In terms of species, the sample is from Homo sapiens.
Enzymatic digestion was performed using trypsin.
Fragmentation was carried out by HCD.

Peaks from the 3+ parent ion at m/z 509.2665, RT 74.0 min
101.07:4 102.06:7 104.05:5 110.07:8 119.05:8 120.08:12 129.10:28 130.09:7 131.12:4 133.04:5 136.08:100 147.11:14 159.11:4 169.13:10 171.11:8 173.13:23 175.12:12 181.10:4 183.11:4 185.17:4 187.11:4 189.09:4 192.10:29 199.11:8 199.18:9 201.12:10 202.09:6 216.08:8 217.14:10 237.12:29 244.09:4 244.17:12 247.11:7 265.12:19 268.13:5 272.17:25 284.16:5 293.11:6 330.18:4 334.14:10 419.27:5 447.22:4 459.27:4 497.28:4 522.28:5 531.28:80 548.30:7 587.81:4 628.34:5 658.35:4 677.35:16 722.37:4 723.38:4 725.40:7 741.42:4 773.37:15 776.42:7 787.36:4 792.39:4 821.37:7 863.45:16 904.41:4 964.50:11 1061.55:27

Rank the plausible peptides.
YTSIPTSVEESGKK (confidence 0.99)

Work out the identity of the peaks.
ion	m/z
y1	147.11
y5	548.30
y6	677.35
y7	776.42
y8	863.45
y9	964.50
y10	1061.55
y10(2+)	531.28
y11(2+)	587.81
b2	265.12
y1-18	129.10
y1-17	130.09
y6-18(2+)	330.18
y10-18(2+)	522.28
b2-18	247.11
b3-18	334.14
b4-18	447.22
a2	237.12
internal SV-28	159.11
internal PT-28	171.11
internal SI-28	173.13
internal PT-18	181.10
internal SI-18	183.11
internal SV	187.11
internal TS	189.09
internal PT	199.11
internal SI	201.12
Imm-E	102.06
Imm-Y	136.08

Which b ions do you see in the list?
b2.

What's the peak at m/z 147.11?
m/z 147.11 is due to y1, that is, the last residue (K), charge 1+.

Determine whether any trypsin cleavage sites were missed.
The chain stayed uncut after K13, which makes 1.